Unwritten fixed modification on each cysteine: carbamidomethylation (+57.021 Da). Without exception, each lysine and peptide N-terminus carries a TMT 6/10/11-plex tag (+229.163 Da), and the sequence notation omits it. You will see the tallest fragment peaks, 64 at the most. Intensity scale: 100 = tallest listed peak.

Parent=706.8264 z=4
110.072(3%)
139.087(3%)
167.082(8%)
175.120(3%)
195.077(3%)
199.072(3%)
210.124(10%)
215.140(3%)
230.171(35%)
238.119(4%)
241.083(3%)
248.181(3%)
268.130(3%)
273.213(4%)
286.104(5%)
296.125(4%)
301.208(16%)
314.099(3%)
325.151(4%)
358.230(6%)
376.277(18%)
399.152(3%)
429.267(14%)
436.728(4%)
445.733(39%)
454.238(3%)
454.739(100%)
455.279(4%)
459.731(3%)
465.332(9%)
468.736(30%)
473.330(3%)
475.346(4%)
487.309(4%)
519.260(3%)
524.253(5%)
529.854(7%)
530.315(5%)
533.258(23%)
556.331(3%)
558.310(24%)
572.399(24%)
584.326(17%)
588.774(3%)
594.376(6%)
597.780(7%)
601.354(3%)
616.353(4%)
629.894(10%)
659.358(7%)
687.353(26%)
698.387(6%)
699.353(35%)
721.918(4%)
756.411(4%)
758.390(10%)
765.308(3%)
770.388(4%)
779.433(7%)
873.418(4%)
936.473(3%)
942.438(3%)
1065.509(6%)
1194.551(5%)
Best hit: GAAEEADS[+79.9663]EDS[+79.9663]DAEEKPVK
Match confidence: 99%
Modified residues: phosphorylation on S8 and phosphorylation on S11 | Calculated mass: 2823.2709 Da | Intensity explained: 35% | Backbone bonds with an ion: 13 of 18 | Species: Mus musculus | Precursor neutral mass: 2823.276 Da | Residues the ladder does not order: G1-A2, S8-D12
Annotation:
230.171 → whole tag
687.353 → b5
558.310 → b4
572.399 → y3
376.277 → y1
429.267 → b3
758.390 → b6
629.894 → y7++
465.332 → y4++
659.358 → a5
779.433 → y10-H3PO4++
529.854 → y5++
358.230 → b2
594.376 → y6++
530.315 → a4
873.418 → b7
721.918 → y9-H3PO4++
475.346 → y2
616.353 → int. EEK
942.438 → b8-H3PO4

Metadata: Sampled organism(s): Mus musculus. Sample conditions: strain: C57BL/6J; material: pancreatic islets.